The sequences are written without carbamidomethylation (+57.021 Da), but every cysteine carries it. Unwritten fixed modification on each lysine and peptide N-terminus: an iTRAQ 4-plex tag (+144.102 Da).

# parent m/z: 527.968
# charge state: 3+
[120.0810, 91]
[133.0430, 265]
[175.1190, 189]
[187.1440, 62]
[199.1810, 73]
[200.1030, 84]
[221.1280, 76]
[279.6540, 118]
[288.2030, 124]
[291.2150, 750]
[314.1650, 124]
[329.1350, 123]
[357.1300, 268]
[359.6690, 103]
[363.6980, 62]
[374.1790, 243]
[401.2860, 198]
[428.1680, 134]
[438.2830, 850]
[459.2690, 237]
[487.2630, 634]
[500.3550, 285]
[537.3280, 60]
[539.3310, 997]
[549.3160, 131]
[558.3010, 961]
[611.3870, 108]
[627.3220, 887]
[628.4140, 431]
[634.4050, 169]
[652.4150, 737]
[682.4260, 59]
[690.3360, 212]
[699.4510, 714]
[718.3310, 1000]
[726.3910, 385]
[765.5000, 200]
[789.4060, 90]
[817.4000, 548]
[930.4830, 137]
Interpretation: DNIACVILTFK - 0.99
Mods: only the fixed ones; Formula: C66[13C]6H120N16[15N]2O19S; Calculated monoisotopic mass: 1580.8840 Da; Explained intensity: 63%; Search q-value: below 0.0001; Order taken from the database: D1-N2
Marked peaks:
291.2150  y1
438.2830  y2
539.3310  y3
652.4150  y4
765.5000  y5
374.1790  b2
487.2630  b3
558.3010  b4
718.3310  b5
817.4000  b6
930.4830  b7
634.4050  y4-H2O
459.2690  a3
690.3360  a5
789.4060  a6
120.0810  F immonium
133.0430  C(cam) immonium

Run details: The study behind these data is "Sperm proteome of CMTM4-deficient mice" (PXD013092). Species sampled: Mus musculus. Recorded for this sample: material: sperm; itraq mix: Cmtm4 knockout and wild type. Protein digestion was performed with trypsin. The measurements were made on Q Exactive.